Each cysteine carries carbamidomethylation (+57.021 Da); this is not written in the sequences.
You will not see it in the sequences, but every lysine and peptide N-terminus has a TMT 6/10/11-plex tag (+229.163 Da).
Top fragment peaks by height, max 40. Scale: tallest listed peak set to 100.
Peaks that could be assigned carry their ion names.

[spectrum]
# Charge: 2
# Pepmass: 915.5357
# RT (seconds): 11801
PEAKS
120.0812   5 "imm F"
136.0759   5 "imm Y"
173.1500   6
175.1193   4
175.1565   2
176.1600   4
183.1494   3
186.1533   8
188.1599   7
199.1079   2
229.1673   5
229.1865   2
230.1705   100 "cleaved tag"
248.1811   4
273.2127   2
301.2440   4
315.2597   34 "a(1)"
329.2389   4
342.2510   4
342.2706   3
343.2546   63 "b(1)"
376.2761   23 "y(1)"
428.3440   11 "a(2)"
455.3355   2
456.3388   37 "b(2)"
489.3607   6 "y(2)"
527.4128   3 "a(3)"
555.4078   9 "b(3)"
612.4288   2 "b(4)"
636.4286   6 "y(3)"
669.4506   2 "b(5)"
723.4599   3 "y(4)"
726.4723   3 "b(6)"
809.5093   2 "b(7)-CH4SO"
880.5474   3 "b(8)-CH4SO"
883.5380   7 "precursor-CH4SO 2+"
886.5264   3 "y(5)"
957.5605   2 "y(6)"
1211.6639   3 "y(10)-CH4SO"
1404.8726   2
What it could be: {"LIVGGGM[Oxidation]AYSFLK": "almost certain, 99%"}
PTMs: oxidation on M7; Formula: C80[13C]8H142N16[15N]2O21S; Cleavages seen: 12 of 12; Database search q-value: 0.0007; Measured neutral mass: 1829.057 Da; Stretches of unproven order: none

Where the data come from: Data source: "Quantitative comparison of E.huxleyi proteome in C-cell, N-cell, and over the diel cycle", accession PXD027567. The sample was taken from Emiliania huxleyi. Quantitative TMT proteomics of whole-cell Emiliania huxleyi proteome over a 24 hour light/dark cycle, and comparing calcifying C-cells with non-calcifying N-cells. The design samples time points across the diel cycle. Digestion protease: trypsin. Setup: Q Exactive HF, HCD.